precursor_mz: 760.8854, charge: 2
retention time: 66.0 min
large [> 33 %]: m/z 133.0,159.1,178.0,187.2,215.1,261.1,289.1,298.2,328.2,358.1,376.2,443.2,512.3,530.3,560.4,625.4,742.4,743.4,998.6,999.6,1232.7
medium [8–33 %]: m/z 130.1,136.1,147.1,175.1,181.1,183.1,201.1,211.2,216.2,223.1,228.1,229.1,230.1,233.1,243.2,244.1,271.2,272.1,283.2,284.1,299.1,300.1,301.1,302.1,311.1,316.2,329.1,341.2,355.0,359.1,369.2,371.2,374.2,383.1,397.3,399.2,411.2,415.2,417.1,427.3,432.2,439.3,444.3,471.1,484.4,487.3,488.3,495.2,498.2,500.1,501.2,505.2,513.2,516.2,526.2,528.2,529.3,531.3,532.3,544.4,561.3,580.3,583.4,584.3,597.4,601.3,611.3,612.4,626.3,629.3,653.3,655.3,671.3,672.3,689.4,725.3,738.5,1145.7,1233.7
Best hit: C(+57.02)QSFPLVEWINK - 99%
Chemical formula: C70H105N17O19S
Theoretical neutral mass: 1519.7493 Da
Precursor error: +4.5 ppm
Explained intensity: 31%
Bond coverage: 7 of 11
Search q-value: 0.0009
Organism: Trypanosoma brucei
Neutral mass: 1519.756 Da
Stretches of unproven order: C1-Q2, P5-V7, I10-N11
Matched peaks: {"130.1": "y1-17", "133.0": "a1", "147.1": "y1", "159.1": "imm W", "243.2": "y2-18", "261.1": "a2 or y2", "271.2": "b2-18", "272.1": "b2-17", "289.1": "b2", "358.1": "b3-18", "374.2": "y3", "376.2": "b3", "495.2": "a4", "505.2": "b4-18", "560.4": "y4", "561.3": "y4 13C", "689.4": "y5", "998.6": "y8", "999.6": "y8 13C", "1145.7": "y9", "1232.7": "y10", "1233.7": "y10 13C"}

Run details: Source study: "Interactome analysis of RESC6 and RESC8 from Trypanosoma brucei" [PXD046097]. Organism of origin: Trypanosoma brucei. Conditions of this sample: strain: procyclic form 29-13; material: mitochondrial extract; extract: streptavidin pulldown of biotinylated proteins; genotype: RESC6-TurboID, RESC14 RNAi. Proteins were cut into peptides with trypsin. Instrument: Orbitrap Fusion Lumos (fragmentation by HCD). Fragment m/z values are accurate only to about 0.5.